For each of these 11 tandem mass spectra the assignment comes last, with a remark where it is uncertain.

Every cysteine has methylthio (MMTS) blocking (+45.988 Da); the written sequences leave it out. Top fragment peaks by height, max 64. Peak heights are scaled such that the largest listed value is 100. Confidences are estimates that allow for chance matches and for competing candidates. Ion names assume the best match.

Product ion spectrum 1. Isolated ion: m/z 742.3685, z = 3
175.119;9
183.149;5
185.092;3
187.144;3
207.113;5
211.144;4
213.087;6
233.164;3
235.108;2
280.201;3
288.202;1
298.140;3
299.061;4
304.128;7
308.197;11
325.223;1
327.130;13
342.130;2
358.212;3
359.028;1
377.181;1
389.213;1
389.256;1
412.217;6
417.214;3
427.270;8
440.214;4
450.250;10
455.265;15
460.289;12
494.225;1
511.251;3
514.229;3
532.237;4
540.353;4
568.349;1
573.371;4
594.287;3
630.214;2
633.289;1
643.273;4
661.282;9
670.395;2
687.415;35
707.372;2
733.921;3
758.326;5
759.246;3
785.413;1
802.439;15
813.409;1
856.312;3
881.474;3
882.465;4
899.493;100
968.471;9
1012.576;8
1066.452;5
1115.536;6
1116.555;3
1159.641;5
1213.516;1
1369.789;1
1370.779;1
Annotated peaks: 899.493 = y8; 687.415 = y6; 455.265 = internal PPLF; 802.439 = y7; 327.130 = internal PDN; 460.289 = y4; 308.197 = internal PPL; 450.250 = y8 2+; 968.471 = b9-H3PO4; 175.119 = y1; 661.282 = b6-H3PO4; 1012.576 = y9; 304.128 = b3-H3PO4; 213.087 = internal PD; 1115.536 = b10-H3PO4; 207.113 = a2; 1159.641 = y10; 758.326 = b7-H3PO4; 1066.452 = b9; 183.149 = internal PL-CO; 211.144 = internal PL; 440.214 = internal IPDN; 882.465 = y8-NH3; 532.237 = b5-H3PO4; 573.371 = y5; 856.312 = b7; 417.214 = b4-H3PO4; 185.092 = internal PD-CO; 358.212 = internal PLF; 733.921 = y13 2+; 881.474 = y8-H2O; 511.251 = internal PDNIA; 670.395 = y6-NH3; 342.130 = internal DEP; 630.214 = b5; 235.108 = b2; 568.349 = internal PPLFI; 288.202 = y2; 785.413 = y7-NH3; 1213.516 = b10; 1369.789 = y12
Possible identities:
- SFS[Phospho]LDEPPLFIPDNIATIR | fairly high, 85%
- S[Phospho]FSLDEPPLFIPDNIATIR | very low, 10%
Formula: C99H154N23O33P
Matched intensity: 85%
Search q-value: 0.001

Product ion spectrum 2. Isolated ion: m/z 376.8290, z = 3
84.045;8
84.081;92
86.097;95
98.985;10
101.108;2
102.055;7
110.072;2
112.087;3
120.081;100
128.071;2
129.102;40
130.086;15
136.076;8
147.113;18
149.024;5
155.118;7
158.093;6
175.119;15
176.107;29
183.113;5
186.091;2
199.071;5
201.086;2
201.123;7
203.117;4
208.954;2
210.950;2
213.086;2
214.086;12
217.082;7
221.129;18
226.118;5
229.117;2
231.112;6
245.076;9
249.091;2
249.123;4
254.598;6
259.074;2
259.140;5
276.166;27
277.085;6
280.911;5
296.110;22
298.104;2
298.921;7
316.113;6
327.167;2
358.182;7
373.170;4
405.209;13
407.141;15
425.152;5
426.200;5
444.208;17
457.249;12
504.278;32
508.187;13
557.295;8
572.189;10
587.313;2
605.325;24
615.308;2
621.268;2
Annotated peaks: 86.097 = imm L/I; 84.081 = imm K-NH3; 129.102 = y1-H2O; 296.110 = y2; 147.113 = y1; 444.208 = b4; 407.141 = y3-H2O; 130.086 = y1-NH3; 508.187 = y4-CH4SO; 572.189 = y4; 84.045 = imm E-H2O; 557.295 = b5; 102.055 = imm E; 316.113 = internal N[Deamidated]EA; 426.200 = b4-H2O; 425.152 = y3; 226.118 = b2-H2O; 373.170 = b3; 298.104 = internal N[Deamidated]EA-H2O; 101.108 = a1; 621.268 = y5-CH4SO
Possible identities:
- KN[Deamidated]EALM[Oxidation]ECK | fairly high, 95%
Formula: C44H77N11O17S3
Matched intensity: 48%
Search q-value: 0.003

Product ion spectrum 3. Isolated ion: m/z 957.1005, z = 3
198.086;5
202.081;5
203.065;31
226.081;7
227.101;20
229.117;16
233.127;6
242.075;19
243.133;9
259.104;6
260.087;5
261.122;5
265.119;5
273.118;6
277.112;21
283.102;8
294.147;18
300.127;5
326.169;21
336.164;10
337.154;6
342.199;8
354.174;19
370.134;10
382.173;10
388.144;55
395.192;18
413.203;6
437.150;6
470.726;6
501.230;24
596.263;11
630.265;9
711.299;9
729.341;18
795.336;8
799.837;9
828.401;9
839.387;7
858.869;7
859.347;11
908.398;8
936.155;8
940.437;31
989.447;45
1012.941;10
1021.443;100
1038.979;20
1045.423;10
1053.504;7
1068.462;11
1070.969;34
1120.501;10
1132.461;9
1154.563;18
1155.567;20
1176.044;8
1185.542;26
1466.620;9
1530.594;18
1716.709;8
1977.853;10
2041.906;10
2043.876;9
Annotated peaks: 1021.443 = y19 2+; 388.144 = b4; 989.447 = y19-CH4SO 2+; 1070.969 = y20 2+; 203.065 = b2; 501.230 = b5; 326.169 = internal VPE; 1038.979 = y20-CH4SO 2+; 227.101 = internal PE; 242.075 = b3-H2O; 729.341 = b7; 294.147 = y2; 1530.594 = y14; 229.117 = internal EV; 859.347 = y7; 1068.462 = y10-CH4SO; 370.134 = b4-H2O; 1045.423 = y9; 1120.501 = y21 2+; 2041.906 = y19; 1012.941 = y19-NH3 2+; 1466.620 = y14-CH4SO; 1132.461 = y10; 243.133 = internal IE; 828.401 = b8; 630.265 = b6; 1716.709 = y16; 1176.044 = y22-H2O 2+; 795.336 = y7-CH4SO; 342.199 = internal IEV; 908.398 = y17 2+; 858.869 = y16 2+; 413.203 = internal PEVS; 273.118 = internal SGQ; 437.150 = internal SSCL; 260.087 = b3
Possible identities:
- N[Deamidated]SGQIEVVPEVSVSSSHSSVSSCLEM[Oxidation]K | fairly high, 95%
Formula: C116H193N31O47S3
Matched intensity: 67%
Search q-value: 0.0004

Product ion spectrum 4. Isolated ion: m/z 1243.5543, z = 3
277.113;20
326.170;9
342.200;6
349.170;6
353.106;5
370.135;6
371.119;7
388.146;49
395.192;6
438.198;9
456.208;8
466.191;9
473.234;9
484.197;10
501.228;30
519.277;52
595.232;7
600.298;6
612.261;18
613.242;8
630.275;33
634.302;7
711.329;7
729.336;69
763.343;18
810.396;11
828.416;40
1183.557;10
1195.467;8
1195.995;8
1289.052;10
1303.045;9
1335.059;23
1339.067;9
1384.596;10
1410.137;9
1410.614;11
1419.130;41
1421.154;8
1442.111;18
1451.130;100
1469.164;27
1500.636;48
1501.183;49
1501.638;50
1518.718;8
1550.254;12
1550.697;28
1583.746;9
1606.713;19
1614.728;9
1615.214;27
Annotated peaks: 1451.130 = y27 2+; 729.336 = b7; 519.277 = y5; 388.146 = b4; 1500.636 = y28 2+; 1419.130 = y27-CH4SO 2+; 828.416 = b8; 630.275 = b6; 501.228 = b5; 612.261 = b6-H2O; 1442.111 = y27-H2O 2+; 763.343 = y7; 810.396 = b8-H2O; 484.197 = b5-NH3; 1583.746 = b16-NH3; 1614.728 = y30 2+; 326.170 = internal VPE; 473.234 = a5; 613.242 = b6-NH3; 371.119 = b4-NH3; 711.329 = b7-H2O; 634.302 = y6; 349.170 = y3; 342.200 = internal IEV; 370.135 = b4-H2O
Possible identities:
- N[Deamidated]SGQIEVVPEVSVSSSHSSVSSCLEM[Oxidation]KDEDGLDSK | medium, 75%
- NSGQ[Deamidated]IEVVPEVSVSSSHSSVSSCLEM[Oxidation]KDEDGLDSK | very low, 10%

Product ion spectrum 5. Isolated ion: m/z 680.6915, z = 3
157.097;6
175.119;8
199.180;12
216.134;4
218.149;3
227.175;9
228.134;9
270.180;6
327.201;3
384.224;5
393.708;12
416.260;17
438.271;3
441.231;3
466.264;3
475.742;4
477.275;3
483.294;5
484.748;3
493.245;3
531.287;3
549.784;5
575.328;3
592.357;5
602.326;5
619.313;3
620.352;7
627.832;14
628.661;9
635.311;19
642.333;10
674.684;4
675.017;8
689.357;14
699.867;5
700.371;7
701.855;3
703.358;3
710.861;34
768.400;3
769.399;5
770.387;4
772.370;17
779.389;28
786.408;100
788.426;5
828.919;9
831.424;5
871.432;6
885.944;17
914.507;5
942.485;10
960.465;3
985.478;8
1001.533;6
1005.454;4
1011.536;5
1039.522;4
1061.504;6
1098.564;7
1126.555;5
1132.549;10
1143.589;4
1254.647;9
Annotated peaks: nothing assigned
Possible identities: unassigned

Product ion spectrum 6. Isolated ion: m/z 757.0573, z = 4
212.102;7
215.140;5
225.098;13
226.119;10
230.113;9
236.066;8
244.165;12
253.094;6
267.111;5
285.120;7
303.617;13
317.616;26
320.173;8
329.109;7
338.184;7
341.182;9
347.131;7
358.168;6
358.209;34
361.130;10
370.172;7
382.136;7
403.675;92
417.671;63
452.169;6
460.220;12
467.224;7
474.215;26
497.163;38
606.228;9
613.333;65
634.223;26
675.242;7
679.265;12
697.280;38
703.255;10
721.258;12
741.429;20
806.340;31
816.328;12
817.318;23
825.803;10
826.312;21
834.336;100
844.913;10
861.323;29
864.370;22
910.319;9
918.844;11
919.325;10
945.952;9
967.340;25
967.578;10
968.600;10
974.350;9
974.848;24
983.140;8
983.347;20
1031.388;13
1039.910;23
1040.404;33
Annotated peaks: 834.336 = b7; 417.671 = b7 2+; 697.280 = b6; 497.163 = internal HEDD; 358.209 = y3; 1040.404 = y20 2+ isotope; 806.340 = a7; 861.323 = y17 2+; 474.215 = b8 2+; 974.848 = y19-NH3 2+; 1039.910 = y20 2+; 864.370 = y8; 983.347 = y19 2+; 1031.388 = y20-NH3 2+; 225.098 = internal SH; 679.265 = b6-H2O; 816.328 = b7-H2O; 918.844 = y18 2+; 825.803 = y16 2+; 910.319 = y18-NH3 2+; 341.182 = y3-NH3; 974.350 = y19-H2O 2+; 320.173 = b3-H2O; 338.184 = b3; 212.102 = internal NP; 382.136 = internal HED; 467.224 = b4; 253.094 = internal DH; 267.111 = internal HE
Possible identities:
- LSHEDDHILEDAGSSDISSDAACTNPNK, carrying a calcium ion in place of two protons (+37.947 Da) at an undetermined site | low, 40%

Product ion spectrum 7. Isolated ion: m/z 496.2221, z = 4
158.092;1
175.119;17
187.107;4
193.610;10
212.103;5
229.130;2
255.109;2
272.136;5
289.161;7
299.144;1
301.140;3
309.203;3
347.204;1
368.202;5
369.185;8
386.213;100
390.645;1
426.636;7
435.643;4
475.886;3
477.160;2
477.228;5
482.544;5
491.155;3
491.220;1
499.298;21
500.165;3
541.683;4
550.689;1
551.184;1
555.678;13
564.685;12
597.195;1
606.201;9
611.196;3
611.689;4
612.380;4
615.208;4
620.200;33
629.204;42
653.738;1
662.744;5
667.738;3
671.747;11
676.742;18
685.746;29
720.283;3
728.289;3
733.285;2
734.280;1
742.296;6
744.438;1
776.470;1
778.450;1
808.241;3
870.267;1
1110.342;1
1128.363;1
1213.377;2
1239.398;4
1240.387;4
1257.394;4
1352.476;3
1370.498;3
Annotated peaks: 386.213 = y3; 499.298 = y4; 175.119 = y1; 193.610 = y3 2+; 369.185 = y3-NH3; 289.161 = y2; 272.136 = y2-NH3; 368.202 = y3-H2O; 212.103 = internal PN; 1257.394 = b11; 612.380 = y5; 1239.398 = b11-H2O; 1240.387 = b11-NH3; 1370.498 = b12; 1352.476 = b12-H2O; 1110.342 = b10-H2O; 1128.363 = b10; 158.092 = y1-NH3
Possible identities:
- ESGNDTIDEEELILPNR plus a calcium ion in place of two protons (+37.947 Da), site not determined | fairly high, 90%

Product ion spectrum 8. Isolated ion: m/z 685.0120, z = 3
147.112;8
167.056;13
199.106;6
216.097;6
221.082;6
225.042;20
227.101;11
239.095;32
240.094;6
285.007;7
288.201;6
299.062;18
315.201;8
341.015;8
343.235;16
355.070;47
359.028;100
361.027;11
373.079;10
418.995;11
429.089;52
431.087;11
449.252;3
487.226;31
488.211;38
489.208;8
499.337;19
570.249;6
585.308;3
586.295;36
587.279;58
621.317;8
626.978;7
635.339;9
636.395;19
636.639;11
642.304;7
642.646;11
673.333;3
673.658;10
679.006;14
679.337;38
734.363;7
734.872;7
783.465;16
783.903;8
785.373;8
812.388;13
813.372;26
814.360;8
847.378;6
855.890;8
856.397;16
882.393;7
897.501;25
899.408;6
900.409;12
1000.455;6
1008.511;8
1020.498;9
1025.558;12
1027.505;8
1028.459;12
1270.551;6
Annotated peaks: 679.337 = p-NH3 3+; 586.295 = b5; 487.226 = b4; 897.501 = y7; 636.395 = y5; 499.337 = y4; 856.397 = b14 2+ isotope; 343.235 = y3; 783.465 = y6; 679.006 = p-H2O 3+; 812.388 = b7; 1025.558 = y8; 1028.459 = b9; 783.903 = y13 2+; 855.890 = b14 2+; 621.317 = y10 2+; 147.112 = y1; 734.363 = y12 2+; 882.393 = b8-NH3; 899.408 = b8; 1270.551 = b11; 847.378 = b14-NH3 2+; 570.249 = b10-NH3 2+; 449.252 = y7 2+
Possible identities:
- RNTDVPESQ[Deamidated]QNFHRPVK | low, 50%
- RN[Deamidated]TDVPESQQNFHRPVK | very low, 20%

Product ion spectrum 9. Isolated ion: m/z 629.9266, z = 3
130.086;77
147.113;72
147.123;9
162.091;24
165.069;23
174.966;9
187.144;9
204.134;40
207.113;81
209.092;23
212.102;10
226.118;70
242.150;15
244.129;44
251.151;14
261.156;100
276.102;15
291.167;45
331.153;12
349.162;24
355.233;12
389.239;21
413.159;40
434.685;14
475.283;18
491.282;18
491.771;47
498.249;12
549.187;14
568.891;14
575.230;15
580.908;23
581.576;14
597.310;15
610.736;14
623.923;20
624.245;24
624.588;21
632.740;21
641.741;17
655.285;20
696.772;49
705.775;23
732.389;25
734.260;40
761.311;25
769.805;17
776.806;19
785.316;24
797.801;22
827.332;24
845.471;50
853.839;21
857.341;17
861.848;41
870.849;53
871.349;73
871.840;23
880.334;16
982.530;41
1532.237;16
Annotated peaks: 207.113 = a2; 130.086 = y1-NH3; 871.349 = b15 2+; 147.113 = y1; 870.849 = y15 2+; 696.772 = y12-H2O 2+; 291.167 = y3; 244.129 = internal DK; 861.848 = y15-H2O 2+; 204.134 = y2; 734.260 = b12-NH3 2+; 761.311 = y13-NH3 2+; 827.332 = y14 2+; 624.245 = p-NH3 3+; 705.775 = y12 2+; 580.908 = y15 3+; 632.740 = b10-H2O 2+; 623.923 = p-H2O 3+; 491.282 = y5; 641.741 = b10 2+
Possible identities:
- FSDKEEHEQNDSISGK with a calcium ion in place of two protons (+37.947 Da) (unlocalised) | fairly high, 90%

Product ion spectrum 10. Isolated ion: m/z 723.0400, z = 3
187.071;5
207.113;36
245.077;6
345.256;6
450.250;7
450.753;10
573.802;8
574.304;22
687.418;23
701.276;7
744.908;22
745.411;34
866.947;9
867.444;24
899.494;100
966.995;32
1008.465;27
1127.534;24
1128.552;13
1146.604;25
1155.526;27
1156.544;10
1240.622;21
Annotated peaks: 899.494 = y8; 207.113 = a2; 1008.465 = b9; 1155.526 = b10; 1127.534 = a10; 687.418 = y6; 866.947 = y15 2+; 701.276 = b6; 450.250 = y8 2+
Possible identities:
- SFSLDEPPLFIPDNIATIR with a sodium ion in place of a proton (+21.982 Da) (unlocalised) | low, 40%

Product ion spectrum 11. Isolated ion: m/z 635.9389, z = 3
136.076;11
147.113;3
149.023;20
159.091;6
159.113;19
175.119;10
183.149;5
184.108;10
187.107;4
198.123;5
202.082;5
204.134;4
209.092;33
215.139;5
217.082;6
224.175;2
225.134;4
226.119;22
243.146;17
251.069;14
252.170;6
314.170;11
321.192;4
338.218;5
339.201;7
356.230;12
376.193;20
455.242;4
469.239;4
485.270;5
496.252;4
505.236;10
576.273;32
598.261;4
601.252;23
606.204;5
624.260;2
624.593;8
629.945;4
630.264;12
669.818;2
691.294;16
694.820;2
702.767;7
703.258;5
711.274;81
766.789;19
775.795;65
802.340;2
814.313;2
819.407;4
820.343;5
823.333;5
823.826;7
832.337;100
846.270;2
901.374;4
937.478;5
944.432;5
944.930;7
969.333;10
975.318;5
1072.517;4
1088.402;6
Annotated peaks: nothing assigned
Possible identities: no peptide assigned

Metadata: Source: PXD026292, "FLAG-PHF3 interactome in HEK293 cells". Taxon: Homo sapiens. Sample details: strain: HEK293T; material: cells (anti-FLAG immunoprecipitate); time: 48 h after transfection; extract: glycine eluate, trypsin digest. Protease used: trypsin. Note that the data were acquired on Q Exactive with HCD fragmentation.